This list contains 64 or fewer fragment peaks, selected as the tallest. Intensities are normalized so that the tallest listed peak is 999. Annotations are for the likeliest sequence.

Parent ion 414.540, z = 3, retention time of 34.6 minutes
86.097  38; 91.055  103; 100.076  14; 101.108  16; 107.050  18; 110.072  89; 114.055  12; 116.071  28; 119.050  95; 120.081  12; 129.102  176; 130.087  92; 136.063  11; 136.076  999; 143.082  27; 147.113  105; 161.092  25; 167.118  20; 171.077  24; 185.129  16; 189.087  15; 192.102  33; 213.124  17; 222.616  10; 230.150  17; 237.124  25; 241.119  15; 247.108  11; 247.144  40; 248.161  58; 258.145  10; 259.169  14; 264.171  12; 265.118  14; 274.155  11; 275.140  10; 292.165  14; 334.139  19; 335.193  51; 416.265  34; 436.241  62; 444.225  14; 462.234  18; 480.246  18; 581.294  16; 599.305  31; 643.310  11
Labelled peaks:
m/z 147.113: y1 +K
m/z 248.161: y2 +T
m/z 335.193: y3 +S
m/z 436.241: y4 +T
m/z 599.305: y5 +Y
m/z 292.165: b2 +KY
m/z 480.246: b4 +ST
m/z 643.310: b5 +Y
m/z 129.102: y1-H2O
m/z 130.087: y1-NH3
m/z 230.150: y2-H2O
m/z 116.071: y2-NH3++
m/z 581.294: y5-H2O
m/z 274.155: b2-H2O
m/z 275.140: b2-NH3
m/z 462.234: b4-H2O
m/z 101.108: a1
m/z 264.171: a2
m/z 161.092: int(ST-CO)
m/z 171.077: int(ST-H2O)
m/z 189.087: int(ST)
m/z 237.124: int(TY-CO)
m/z 247.108: int(TY-H2O)
m/z 265.118: int(TY)
m/z 136.076: immonium Y
Assignment: KYSTYYTSTK
How sure: 99%
Alternative assignments: nothing close
Chemical formula: C57H84N12O19; Monoisotopic mass: 1240.5976 Da; Backbone bonds with an ion: 7 of 9; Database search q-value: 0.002

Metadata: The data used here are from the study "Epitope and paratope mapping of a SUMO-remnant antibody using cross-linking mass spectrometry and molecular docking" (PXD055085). Conditions of this sample: material: purified SUMO-remnant antibody; dose: 1 µg antibody; extract: LysC digest. The fragments were produced by HCD.